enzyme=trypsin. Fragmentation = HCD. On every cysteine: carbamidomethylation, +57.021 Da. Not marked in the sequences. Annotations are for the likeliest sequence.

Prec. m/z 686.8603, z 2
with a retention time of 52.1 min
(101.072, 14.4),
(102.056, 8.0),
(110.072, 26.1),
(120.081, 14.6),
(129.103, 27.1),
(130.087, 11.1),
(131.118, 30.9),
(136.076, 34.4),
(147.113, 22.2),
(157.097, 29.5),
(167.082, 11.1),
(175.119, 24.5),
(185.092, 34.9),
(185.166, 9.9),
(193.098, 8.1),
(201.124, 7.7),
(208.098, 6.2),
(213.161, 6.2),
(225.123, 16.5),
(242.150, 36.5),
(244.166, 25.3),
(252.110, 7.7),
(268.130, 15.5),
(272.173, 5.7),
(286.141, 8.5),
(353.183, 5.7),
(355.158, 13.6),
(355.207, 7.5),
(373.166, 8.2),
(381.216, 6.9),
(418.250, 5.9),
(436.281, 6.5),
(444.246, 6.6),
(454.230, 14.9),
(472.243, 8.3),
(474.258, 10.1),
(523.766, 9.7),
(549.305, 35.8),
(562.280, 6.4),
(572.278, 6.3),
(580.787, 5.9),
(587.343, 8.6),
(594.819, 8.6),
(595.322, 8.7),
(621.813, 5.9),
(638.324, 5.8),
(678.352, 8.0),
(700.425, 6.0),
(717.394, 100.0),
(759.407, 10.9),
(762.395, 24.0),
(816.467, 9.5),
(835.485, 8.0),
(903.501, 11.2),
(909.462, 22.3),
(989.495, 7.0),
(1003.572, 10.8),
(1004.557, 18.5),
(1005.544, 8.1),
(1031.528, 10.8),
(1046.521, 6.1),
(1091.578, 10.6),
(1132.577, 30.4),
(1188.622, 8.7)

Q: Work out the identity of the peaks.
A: 175.12 -> y1, 562.28 -> y4, 762.40 -> y6, 909.46 -> y7, 1046.52 -> y8, 523.77 -> y8^2, 580.79 -> y9^2, 213.16 -> b2, 572.28 -> y9-NH3^2, 185.17 -> a2, 678.35 -> precursor-NH3^2, 101.07 -> Imm-Q, 110.07 -> Imm-H, 120.08 -> Imm-F

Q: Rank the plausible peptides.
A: VLNHFSIMQQR
Estimated probability: 95%
Another precursor seems to contribute: PSPSTSVPAPASFK (2+), giving 147.11 -> y1, 185.09 -> b2, 381.22 -> y3, 549.31 -> y5, 717.39 -> y7, 816.47 -> y8, 903.50 -> y9, 1091.58 -> y11, 1188.62 -> y12